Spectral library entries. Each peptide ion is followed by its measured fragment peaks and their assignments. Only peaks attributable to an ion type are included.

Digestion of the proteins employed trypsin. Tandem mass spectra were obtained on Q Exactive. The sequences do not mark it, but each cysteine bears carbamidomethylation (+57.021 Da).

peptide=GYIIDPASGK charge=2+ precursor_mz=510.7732
129.102 88 y1-H2O
136.076 545 imm Y
141.102 44 internal-PA-CO
147.113 54 y1
169.097 84 internal-PA
186.124 34 y2-H2O
193.097 687 a2
199.181 120 internal-II-CO
204.135 101 y2
213.088 54 internal-DP
221.092 235 b2
227.175 22 internal-II
256.129 85 internal-PAS
273.156 30 y3-H2O
284.124 36 internal-DPA
291.166 365 y3
313.151 46 internal-PASG
334.177 50 b3
342.204 24 internal-IID
362.204 91 y4
371.156 27 internal-DPAS
441.247 78 y5-H2O
459.256 999 y5
556.273 22 y6-H2O
574.284 235 y6
687.366 219 y7
800.456 89 y8
Estimated probability: 99%

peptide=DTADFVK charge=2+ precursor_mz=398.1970
120.080 999 imm F
129.102 301 y1-H2O
130.086 272 y1-NH3
145.097 68 internal-TA-CO
147.112 457 y1
155.081 75 internal-TA-H2O
173.092 40 internal-TA
187.071 55 internal-AD
189.087 558 a2
199.071 168 b2-H2O
217.081 100 b2
235.107 168 internal-DF-CO
246.180 254 y2
263.102 153 internal-DF
270.107 52 b3-H2O
288.119 40 b3
334.139 354 internal-ADF
385.133 43 b4-H2O
393.248 166 y3
508.276 224 y4
579.312 382 y5
Estimated probability: 99%